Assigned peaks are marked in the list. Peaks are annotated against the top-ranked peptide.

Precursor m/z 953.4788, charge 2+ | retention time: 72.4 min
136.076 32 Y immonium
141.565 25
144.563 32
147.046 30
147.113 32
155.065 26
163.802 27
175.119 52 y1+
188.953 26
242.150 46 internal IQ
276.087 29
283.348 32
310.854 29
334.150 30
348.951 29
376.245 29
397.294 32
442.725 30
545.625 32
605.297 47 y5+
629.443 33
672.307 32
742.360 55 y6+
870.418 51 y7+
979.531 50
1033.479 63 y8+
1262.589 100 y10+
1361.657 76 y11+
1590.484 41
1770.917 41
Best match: GVIQFVTQYQHSNTQR, strong, 90%
Mass error: -3.3 ppm
Explained intensity: 44%
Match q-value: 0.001
Protein: Protein transport protein SEC23 (sec23b, A0A8C4IAY9)
Measured neutral mass: 1904.943 Da

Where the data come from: Source organism: Dicentrarchus labrax. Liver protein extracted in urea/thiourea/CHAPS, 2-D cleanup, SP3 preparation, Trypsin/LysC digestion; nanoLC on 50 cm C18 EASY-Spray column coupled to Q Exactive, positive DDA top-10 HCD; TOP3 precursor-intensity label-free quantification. Sample details: material: liver; time: 85 days of feeding. The proteins were cleaved with trypsin. MS/MS acquired on Q Exactive.